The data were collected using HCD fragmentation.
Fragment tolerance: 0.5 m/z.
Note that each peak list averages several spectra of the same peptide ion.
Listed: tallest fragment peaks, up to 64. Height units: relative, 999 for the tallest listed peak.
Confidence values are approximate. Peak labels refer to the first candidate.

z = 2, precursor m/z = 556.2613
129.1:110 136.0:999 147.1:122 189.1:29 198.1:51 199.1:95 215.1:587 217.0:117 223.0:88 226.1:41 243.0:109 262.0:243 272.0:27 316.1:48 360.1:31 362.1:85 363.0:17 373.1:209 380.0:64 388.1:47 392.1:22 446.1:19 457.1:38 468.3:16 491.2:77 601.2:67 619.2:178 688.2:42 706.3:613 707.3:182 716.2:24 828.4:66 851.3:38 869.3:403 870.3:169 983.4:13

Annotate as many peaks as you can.
147.1 = y1 | 262.0 = y2 | 619.2 = y5 | 706.3 = y6 | 869.3 = y7 | 243.0 = b2 | 129.1 = y1-H2O | 373.1 = y3-H2O | 601.2 = y5-H2O | 688.2 = y6-H2O | 851.3 = y7-H2O | 226.1 = b2-NH3 | 388.1 = b3-H2O | 215.1 = a2 | 136.0 = Y immonium | 707.3 = y6 isotope | 870.3 = y7 isotope

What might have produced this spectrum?
ELYSEVEDK - almost certain

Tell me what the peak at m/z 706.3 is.
m/z 706.3 corresponds to y6, i.e. the last 6 residues (SEVEDK), charge 1+.

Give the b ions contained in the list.
b2.